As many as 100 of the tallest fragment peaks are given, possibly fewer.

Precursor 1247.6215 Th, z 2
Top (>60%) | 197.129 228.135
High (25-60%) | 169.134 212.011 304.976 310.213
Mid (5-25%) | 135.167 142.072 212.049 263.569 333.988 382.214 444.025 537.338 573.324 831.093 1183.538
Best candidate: LNIPVISAGMDTVTESAM[+15.9949]AIAM[+15.9949]AR
Match confidence: 55%
Could also be: none found
Neutral mass: 2493.228 Da
What each peak is:
| m/z | ion |
|---|---|
| 228.135 | b2 |
| 310.213 | internal IPV |
| 537.338 | b5 |
| 1183.538 | y11 |

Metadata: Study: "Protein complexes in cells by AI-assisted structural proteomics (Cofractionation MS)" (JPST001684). Species of origin: Bacillus subtilis subsp. subtilis str. 168. Protein digestion was performed with trypsin. Instrument | Q Exactive.